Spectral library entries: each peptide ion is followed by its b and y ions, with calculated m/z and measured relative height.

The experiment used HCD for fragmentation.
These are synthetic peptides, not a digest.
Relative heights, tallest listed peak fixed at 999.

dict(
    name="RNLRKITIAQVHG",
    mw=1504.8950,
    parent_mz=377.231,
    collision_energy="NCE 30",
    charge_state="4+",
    peakList=[(213.098, 999, "y2+"), (256.135, 40, "y5++"), (270.672, 60, "b4++"), (271.151, 20, "b2+"), (294.859, 40, "b7+++"), (312.167, 320, "y3+"), (332.554, 40, "b8+++"), (334.719, 240, "b5++"), (391.261, 150, "b6++"), (440.225, 160, "y4+"), (441.785, 490, "b7++"), (498.327, 140, "b8++"), (511.262, 599, "y5+"), (533.846, 120, "b9++"), (597.875, 150, "b10++"), (624.346, 50, "y6+")]
)

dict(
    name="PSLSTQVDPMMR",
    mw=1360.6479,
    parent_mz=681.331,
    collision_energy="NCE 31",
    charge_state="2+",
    peakList=[(175.119, 230, "y1+"), (185.092, 280, "b2+"), (298.176, 120, "b3+"), (385.208, 80, "b4+"), (486.256, 20, "b5+"), (534.253, 999, "y4+"), (614.314, 40, "b6+"), (649.280, 160, "y5+"), (713.383, 20, "b7+"), (748.348, 220, "y6+"), (828.410, 90, "b8+"), (876.407, 210, "y7+"), (977.454, 240, "y8+"), (1064.486, 410, "y9+"), (1177.570, 160, "y10+"), (1264.602, 170, "y11+")]
)

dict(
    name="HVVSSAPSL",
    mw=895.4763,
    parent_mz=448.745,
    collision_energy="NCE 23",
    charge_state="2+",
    peakList=[(110.071, 30, "H immonium"), (132.102, 180, "y1+"), (219.134, 50, "y2+"), (237.135, 100, "b2+"), (291.156, 20, "b6++"), (316.187, 809, "y3+"), (336.203, 40, "b3+"), (339.682, 80, "b7++"), (383.198, 70, "b8++"), (387.224, 30, "y4+"), (423.235, 30, "b4+"), (510.267, 50, "b5+"), (581.304, 999, "b6+"), (765.389, 220, "b8+")]
)

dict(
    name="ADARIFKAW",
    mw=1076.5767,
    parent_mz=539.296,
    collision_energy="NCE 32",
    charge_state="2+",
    peakList=[(187.071, 50, "b2+"), (205.097, 719, "y1+"), (276.134, 420, "y2+"), (401.732, 60, "b7++"), (404.229, 80, "y3+"), (410.745, 10, "y6++"), (414.210, 120, "b4+"), (437.251, 470, "b8++"), (446.264, 999, "y7++"), (503.777, 30, "y8++"), (527.294, 80, "b5+"), (551.298, 20, "y4+"), (664.382, 20, "y5+"), (674.362, 300, "b6+"), (802.457, 599, "b7+"), (820.483, 20, "y6+"), (873.494, 300, "b8+"), (891.520, 140, "y7+"), (1006.547, 20, "y8+")]
)

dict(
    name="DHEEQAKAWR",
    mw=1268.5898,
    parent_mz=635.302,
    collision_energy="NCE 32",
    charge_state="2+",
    peakList=[(175.119, 290, "y1+"), (253.093, 999, "b2+"), (361.198, 50, "y2+"), (382.136, 410, "b3+"), (432.235, 180, "y3+"), (509.259, 80, "y8++"), (511.178, 90, "b4+"), (560.330, 80, "y4+"), (577.789, 729, "y9++"), (631.367, 240, "y5+"), (639.237, 50, "b5+"), (710.274, 80, "b6+"), (759.426, 260, "y6+"), (888.469, 599, "y7+"), (1017.511, 879, "y8+")]
)

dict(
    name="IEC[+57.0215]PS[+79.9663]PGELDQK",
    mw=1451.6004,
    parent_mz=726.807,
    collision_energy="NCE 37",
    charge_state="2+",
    peakList=[(147.113, 370, "y1+"), (243.134, 999, "b2+"), (275.171, 440, "y2+"), (390.198, 310, "y3+"), (403.165, 320, "b3+"), (503.282, 340, "y4+"), (632.325, 160, "y5+"), (689.346, 220, "y6+"), (786.399, 929, "y7+"), (1050.450, 100, "y9+")]
)

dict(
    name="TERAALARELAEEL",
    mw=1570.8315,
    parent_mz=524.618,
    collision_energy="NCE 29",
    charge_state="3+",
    peakList=[(132.102, 360, "y1+"), (261.145, 30, "y2+"), (387.199, 10, "b3+"), (435.251, 20, "b8++"), (499.773, 50, "b9++"), (556.315, 130, "b10++"), (591.833, 380, "b11++"), (642.357, 160, "b6+"), (656.354, 919, "b12++"), (720.876, 999, "b13++")]
)